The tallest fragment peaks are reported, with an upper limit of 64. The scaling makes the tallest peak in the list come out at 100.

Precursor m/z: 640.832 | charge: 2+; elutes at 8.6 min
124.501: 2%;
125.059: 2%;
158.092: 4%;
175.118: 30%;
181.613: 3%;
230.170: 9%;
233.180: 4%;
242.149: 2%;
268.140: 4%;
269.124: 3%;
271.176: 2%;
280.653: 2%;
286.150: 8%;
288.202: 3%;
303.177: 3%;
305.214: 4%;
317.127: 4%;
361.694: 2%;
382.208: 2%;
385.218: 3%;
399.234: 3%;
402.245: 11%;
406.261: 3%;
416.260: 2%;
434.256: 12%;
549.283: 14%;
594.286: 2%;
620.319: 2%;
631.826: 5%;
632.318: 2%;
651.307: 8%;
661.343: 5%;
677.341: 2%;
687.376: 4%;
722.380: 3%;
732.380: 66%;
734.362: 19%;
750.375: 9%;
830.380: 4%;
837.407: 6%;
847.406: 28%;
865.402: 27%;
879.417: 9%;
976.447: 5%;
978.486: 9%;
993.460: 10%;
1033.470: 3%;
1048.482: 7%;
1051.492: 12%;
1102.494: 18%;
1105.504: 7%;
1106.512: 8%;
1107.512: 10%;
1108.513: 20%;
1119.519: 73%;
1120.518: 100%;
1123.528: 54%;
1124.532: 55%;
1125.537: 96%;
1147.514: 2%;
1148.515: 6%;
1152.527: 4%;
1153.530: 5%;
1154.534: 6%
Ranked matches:
1. [TMTpro]-EDAGGMIQR (0.99)
Formula: C46[13C]7H90N14[15N]2O18S; Monoisotopic mass: 1279.6515 Da; Intensity explained: 31%; Bond coverage: 8 of 8; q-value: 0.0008; Neutral mass: 1279.649 Da
Identified fragments: 175.118 y1, 303.177 y2, 416.260 y3, 661.343 y6, 732.380 y7, 847.406 y8, 434.256 b1, 549.283 b2, 620.319 b3, 677.341 b4, 734.362 b5, 865.402 b6, 978.486 b7, 158.092 y1-NH3, 286.150 y2-NH3, 399.234 y3-NH3, 830.380 y8-NH3, 406.261 a1, 837.407 a6, 631.826 parent-H2O^2+, 632.318 parent-NH3^2+, 317.127 internal AGGM, 305.214 cleaved tag

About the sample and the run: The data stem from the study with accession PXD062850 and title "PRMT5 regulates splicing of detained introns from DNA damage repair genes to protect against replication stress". Sample organism: Homo sapiens. Conditions of this sample: material: Merkel cell carcinoma cells. Protein digestion was performed with trypsin. The mass spectrometer used was Orbitrap Eclipse, with HCD as the fragmentation method.